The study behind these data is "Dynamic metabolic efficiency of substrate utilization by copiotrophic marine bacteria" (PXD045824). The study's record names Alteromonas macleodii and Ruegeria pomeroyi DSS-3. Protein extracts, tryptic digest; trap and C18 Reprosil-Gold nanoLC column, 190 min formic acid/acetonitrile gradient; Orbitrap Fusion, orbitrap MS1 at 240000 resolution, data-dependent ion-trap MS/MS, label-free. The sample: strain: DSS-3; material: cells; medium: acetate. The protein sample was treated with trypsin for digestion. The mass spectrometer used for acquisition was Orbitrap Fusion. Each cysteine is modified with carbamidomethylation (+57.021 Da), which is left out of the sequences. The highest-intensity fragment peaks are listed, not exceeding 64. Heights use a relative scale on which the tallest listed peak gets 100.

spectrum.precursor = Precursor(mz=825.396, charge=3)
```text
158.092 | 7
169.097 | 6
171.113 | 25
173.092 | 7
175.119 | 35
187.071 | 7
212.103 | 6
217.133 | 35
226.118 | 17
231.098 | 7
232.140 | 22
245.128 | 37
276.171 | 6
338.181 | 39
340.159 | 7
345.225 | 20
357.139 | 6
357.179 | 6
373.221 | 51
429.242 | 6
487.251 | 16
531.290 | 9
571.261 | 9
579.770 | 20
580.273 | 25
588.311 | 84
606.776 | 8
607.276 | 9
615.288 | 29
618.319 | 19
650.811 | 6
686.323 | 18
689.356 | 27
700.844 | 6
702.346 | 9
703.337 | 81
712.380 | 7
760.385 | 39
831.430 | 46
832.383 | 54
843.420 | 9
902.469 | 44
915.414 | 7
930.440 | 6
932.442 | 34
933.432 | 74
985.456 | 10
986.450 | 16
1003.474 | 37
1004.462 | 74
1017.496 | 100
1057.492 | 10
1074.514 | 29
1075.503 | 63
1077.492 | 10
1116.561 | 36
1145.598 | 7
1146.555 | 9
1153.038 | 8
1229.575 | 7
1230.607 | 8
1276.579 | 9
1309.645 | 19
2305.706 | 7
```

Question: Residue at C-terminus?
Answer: R, arginine.

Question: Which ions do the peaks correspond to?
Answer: {"175.119": "y1 +R", "232.140": "y2 +G", "345.225": "y3 +I", "531.290": "y5 +GE", "588.311": "y6 +G", "703.337": "y7 +N[+0.9840]", "832.383": "y8 +E", "933.432": "y9 +T", "1004.462": "y10 +A", "1075.503": "y11 +A", "1146.555": "y12 +A", "171.113": "b2 +VA", "158.092": "y1-17", "915.414": "y9-18", "986.450": "y10-18", "1057.492": "y11-18", "169.097": "internal AP", "173.092": "internal AT", "187.071": "internal GE", "217.133": "internal PF-28", "226.118": "internal PQ", "231.098": "internal TE", "245.128": "internal PF", "276.171": "internal FK", "340.159": "internal PQN", "357.179": "internal GGEI", "373.221": "internal PFK", "712.380": "internal PFKPQN"}

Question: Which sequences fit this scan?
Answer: VAPFKPQNMSNNAAATEN[+0.9840]GGEIGR (99%)

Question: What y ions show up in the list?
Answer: y1, y2, y3, y5, y6, y7, y8, y9, y10, y11 and y12.